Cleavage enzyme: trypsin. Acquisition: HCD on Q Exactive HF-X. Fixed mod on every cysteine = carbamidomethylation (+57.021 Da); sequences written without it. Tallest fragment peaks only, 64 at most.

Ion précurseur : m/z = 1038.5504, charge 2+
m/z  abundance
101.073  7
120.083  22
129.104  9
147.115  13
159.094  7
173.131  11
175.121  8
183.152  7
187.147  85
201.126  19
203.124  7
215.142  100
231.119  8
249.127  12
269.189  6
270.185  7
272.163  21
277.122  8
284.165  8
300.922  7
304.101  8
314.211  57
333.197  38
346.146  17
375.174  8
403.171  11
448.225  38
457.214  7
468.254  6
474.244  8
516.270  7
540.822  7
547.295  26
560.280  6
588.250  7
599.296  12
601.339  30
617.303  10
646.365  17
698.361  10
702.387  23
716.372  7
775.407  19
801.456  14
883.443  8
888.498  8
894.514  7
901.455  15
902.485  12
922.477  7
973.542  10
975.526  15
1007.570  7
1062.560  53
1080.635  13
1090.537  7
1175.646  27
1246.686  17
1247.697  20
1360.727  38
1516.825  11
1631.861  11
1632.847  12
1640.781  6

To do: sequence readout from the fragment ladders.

Given a precursor m/z of 1038.5504 and a charge of 2+, the neutral mass equals 2075.086 Da.

y series | from C-terminus | start H2O + H+ (19.018):
y1 147.115: +128.097 = K
y2 333.197: +186.082 = W
y3 448.225: +115.028 = D
y4 547.295: +99.070 = V
y5 646.365: +99.070 = V
y6 775.407: +129.042 = E
y7 888.498: +113.091 = L/I
y8 975.526: +87.028 = S
y9 1062.560: +87.034 = S
y10 1175.646: +113.086 = L/I
y11 1246.686: +71.040 = A
y12 1360.727: +114.041 = N
y(n) 1516.825: +156.098 = a gap that may be R, or G + V (this step gives no order)
y(n) 1631.861: +115.036 = D
From: last y ion; to: whole peptide (MH+); difference: 444.23 = an unresolved gap

b ladder (N-terminus first), start = proton (1.007):
b2 215.142: +214.135 = a gap that may be L/I + T (this step gives no order)
b3 314.211: +99.069 = V
b5 560.280: +246.069 = a gap that may be D + M (this step gives no order)
b6 617.303: +57.023 = G
b7 716.372: +99.069 = V
b9 901.455: +185.083 = a gap that may be A + N, or G + Q (this step gives no order)

Between the cleavages of b 314.211 and y 1631.861, by the precursor mass: 131.03 = M

Combined: [214.135]VMDGVNALSSLEVVDWK. These steps give only the mass of each gap. Read L as L or I.

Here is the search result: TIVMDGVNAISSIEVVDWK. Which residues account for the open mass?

The gap of 214.135 is TI, calculated 214.132.
Its calculated mass is 2075.061 Da, and the precursor gives 2075.086.

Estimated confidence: almost certain
Assigned peaks:
mz,ion
147.115,y_1
333.197,y_2
448.225,y_3
547.295,y_4
646.365,y_5
775.407,y_6
888.498,y_7
975.526,y_8
1062.560,y_9
1175.646,y_10
1246.686,y_11
1360.727,y_12
1516.825,y_14
1631.861,y_15
215.142,b_2
314.211,b_3
560.280,b_5
617.303,b_6
716.372,b_7
901.455,b_9
129.104,y_1-H2O
922.477,y_17-H2O²⁺
599.296,b_6-H2O
698.361,b_7-H2O
883.443,b_9-H2O
187.147,a_2
173.131,internal IS-CO
201.126,internal IS
203.124,internal VM-CO
231.119,internal VM
272.163,internal AIS
304.101,internal MDG
346.146,internal VMD
403.171,internal VMDG
159.094,imm(W)
1247.697,y_11 iso1